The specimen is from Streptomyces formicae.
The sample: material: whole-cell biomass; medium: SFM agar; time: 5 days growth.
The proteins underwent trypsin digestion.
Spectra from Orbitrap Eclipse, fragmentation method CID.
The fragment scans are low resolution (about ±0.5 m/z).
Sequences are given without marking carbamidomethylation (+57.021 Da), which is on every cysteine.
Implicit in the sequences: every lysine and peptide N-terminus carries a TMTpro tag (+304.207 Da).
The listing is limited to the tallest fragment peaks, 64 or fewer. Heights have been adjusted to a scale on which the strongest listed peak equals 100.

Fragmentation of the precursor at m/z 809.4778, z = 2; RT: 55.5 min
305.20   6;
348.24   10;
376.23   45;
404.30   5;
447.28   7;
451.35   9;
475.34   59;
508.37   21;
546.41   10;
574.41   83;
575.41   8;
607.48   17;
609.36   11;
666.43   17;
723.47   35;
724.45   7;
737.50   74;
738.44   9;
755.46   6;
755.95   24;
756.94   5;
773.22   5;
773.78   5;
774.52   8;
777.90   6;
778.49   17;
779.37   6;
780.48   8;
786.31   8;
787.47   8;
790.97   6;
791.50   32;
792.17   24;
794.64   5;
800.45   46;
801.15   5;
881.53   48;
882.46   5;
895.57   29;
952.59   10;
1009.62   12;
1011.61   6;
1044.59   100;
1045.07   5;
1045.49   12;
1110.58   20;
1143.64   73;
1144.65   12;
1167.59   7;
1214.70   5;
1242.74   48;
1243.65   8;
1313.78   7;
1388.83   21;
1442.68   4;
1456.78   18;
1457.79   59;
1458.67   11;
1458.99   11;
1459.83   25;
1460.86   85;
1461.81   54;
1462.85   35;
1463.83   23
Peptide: AVVYASGGTGK
Chance of being right: 99%
Alternatives: none close
Modified residues: only the fixed ones
Matched intensity: 59%
Bond coverage: 9 of 10
Protein match: Succinate dehydrogenase flavoprotein subunit (KY5_4959c, A0A291QEP0)
Location: 197-207
Species: Streptomyces formicae
Observed mass: 1616.941 Da
Order not shown by the fragments: A5-S6
Peak annotations: a1 348.24 | b1 376.23 | a2 447.28 | y1 451.35 | b2 475.34 | y2 508.37 | a3 546.41 | b3 574.41 | b3+i 575.41 | y3 609.36 | y4 666.43 | y5 723.47 | y5+i 724.45 | b4 737.50 | b4+i 738.44 | a5 780.48 | precursor-H2O²⁺ 800.45 | y7 881.53 | y7+i 882.46 | b6 895.57 | b7 952.59 | b8 1009.62 | y8 1044.59 | b9 1110.58 | y9 1143.64 | y9+i 1144.65 | b10 1167.59 | y10 1242.74 | y10+i 1243.65